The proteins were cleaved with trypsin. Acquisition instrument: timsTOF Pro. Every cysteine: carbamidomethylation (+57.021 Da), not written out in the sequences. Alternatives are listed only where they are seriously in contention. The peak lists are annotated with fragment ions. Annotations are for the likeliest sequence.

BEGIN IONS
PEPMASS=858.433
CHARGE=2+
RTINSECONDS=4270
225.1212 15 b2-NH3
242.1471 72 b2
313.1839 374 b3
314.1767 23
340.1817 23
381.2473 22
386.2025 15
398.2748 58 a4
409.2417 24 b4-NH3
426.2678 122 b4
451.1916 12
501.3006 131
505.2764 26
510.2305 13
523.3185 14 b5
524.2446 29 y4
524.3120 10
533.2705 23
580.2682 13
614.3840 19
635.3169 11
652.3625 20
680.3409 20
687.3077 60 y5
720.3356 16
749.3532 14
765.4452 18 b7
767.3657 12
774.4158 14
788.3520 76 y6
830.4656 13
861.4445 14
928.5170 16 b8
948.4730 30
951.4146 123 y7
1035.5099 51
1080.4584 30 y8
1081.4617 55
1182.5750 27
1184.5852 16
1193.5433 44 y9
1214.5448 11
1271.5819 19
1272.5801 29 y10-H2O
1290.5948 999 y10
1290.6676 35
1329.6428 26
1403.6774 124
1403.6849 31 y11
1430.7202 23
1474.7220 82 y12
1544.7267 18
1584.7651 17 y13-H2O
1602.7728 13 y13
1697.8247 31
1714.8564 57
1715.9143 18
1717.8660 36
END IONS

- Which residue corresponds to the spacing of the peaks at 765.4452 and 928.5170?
  A gap of 163.0718 fits tyrosine (Y), residue mass 163.0633.

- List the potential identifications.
  #1 LQALPLEYTYGEYR - 99%
Probable co-eluting peptide: AVSQFFSSSCIPGISK, 2+, precursor 857.92. Ions: 386.2025 is b4; 501.3006 is y5; 533.2705 is b5; 614.3840 is y6; 680.3409 is b6; 767.3657 is b7; 774.4158 is y7; 861.4445 is y8; 948.4730 is y9; 1035.5099 is y10; 1182.5750 is y11; 1214.5448 is b11; 1329.6428 is y12; 1544.7267 is y14